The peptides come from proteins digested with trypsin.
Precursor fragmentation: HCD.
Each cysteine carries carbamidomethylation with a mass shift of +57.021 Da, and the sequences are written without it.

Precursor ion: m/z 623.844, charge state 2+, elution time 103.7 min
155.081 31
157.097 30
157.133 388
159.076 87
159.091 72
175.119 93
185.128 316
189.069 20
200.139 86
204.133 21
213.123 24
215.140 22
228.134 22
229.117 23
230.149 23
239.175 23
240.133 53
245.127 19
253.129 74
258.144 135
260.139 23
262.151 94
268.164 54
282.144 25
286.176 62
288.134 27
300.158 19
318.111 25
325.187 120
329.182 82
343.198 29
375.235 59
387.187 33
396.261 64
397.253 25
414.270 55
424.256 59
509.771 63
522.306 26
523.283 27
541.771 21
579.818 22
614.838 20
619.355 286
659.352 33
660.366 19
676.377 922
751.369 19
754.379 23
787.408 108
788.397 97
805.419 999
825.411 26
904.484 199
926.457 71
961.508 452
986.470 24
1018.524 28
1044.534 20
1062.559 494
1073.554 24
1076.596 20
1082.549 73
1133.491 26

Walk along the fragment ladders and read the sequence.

Precursor (2+) at m/z 623.844: neutral mass 1245.673 Da.

y ladder, read from the C-terminal end, beginning with water plus a proton (19.018):
y1 175.119: +156.101 = R
y2 262.151: +87.032 = S
y3 375.235: +113.084 = L/I
y4 522.306: +147.071 = F
y5 619.355: +97.049 = P
y6 676.377: +57.022 = G
y7 805.419: +129.042 = E
y8 904.484: +99.065 = V
y9 961.508: +57.024 = G
y10 1062.559: +101.051 = T
Last y ion to MH+: 184.12 = a gap (could be A + L/I, in either order)

For the b series, read from the N-terminus and start from a proton (1.007):
b2 185.128: +184.121 = a gap (could be A + L/I, in either order)
b3 286.176: +101.048 = T
b4 343.198: +57.022 = G

Combined: [gap 184.121]TGVEGPFLSR. These steps give only the mass of each gap. Each L may be isoleucine.

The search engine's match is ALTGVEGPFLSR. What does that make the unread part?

184.121 = AL (calculated 184.121)
Its calculated mass is 1245.672 Da, and the precursor gives 1245.673.

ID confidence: very strong, 99%
Peaks accounted for:
y7: 805.419
y6: 676.377
y10: 1062.559
y9: 961.508
a2: 157.133
b2: 185.128
y5: 619.355
y8: 904.484
int TGV: 258.144
b4-H2O: 325.187
y7-H2O: 787.408
y7-NH3: 788.397
y2: 262.151
y1: 175.119
int TG: 159.076
b3: 286.176
y3: 375.235
b5-H2O: 424.256
b3-H2O: 268.164
int TGV-H2O: 240.133
int TGVE: 387.187
y6-NH3: 659.352
int GP: 155.081
int GV: 157.097
b4: 343.198
y4: 522.306
int VE: 229.117
int LT: 215.140
p-H2O 2+: 614.838
y2-NH3: 245.127